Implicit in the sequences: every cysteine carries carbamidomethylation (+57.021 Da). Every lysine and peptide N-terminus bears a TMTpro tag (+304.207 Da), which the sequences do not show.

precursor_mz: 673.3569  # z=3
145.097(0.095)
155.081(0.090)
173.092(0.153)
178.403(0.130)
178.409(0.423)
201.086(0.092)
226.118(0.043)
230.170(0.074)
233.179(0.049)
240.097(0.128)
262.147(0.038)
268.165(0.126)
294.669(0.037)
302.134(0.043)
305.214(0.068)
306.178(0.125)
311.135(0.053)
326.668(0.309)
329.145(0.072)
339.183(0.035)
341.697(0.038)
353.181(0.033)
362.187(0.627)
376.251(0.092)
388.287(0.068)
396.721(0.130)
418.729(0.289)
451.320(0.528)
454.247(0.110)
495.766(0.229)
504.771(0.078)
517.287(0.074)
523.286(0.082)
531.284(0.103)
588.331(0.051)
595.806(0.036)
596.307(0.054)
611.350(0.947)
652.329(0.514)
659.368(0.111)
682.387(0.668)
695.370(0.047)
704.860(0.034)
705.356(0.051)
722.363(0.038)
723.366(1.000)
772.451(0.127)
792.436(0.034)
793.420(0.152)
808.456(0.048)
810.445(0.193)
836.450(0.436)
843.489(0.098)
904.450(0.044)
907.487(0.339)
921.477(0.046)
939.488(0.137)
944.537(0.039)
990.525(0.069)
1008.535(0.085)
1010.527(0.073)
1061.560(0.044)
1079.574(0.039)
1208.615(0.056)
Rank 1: AM[Oxidation]EALATAEQACK (prob. 99%)
Modified residues: oxidation on M2
Chemical formula: C72[13C]14H146N18[15N]4O28S2
Intensity explained: 68%
Backbone bonds with an ion: 12 of 12
From protein: Ribosome-binding protein 1 (RRBP1, Q9P2E9)
Taxon: Homo sapiens
Neutral mass: 2017.049 Da
Fragment assignments:
* 723.37 = b4
* 611.35 = y2
* 682.39 = y3
* 451.32 = y1
* 652.33 = b3
* 836.45 = b5
* 907.49 = b6
* 810.45 = y4
* 173.09 = int. AT
* 793.42 = y4-17
* 939.49 = y5
* 772.45 = b5-64
* 306.18 = y2^2
* 659.37 = b4-64
* 843.49 = b6-64
* 145.10 = int. AT-28
* 376.25 = b1
* 201.09 = int. EA
* 155.08 = int. AT-18
* 1008.54 = b7
* 523.29 = b2
* 1010.53 = y6
* 329.15 = int. AEQ
* 990.53 = b7-18
* 305.21 = tag ion
* 1208.62 = b9
* 311.14 = int. AEQ-18
* 588.33 = b3-64
* 705.36 = b4-18
* 808.46 = a5
* 695.37 = a4
* 921.48 = y5-18
* 1061.56 = b8-18
* 302.13 = int. TAE
* 1079.57 = b8
* 944.54 = b7-64
* 341.70 = y3^2
* 792.44 = y4-18

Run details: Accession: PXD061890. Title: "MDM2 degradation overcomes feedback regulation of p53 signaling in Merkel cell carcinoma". The sample material stems from Homo sapiens. Cells lysed in 8 M urea/EPPS, reduced (TCEP), alkylated (iodoacetamide), methanol-chloroform precipitated, trypsin digested, TMT labelled and fractionated; analysed on Orbitrap Fusion Lumos. Enzymatic digestion was performed using trypsin. The mass spectrometer used was Orbitrap Fusion Lumos, with HCD as the fragmentation method.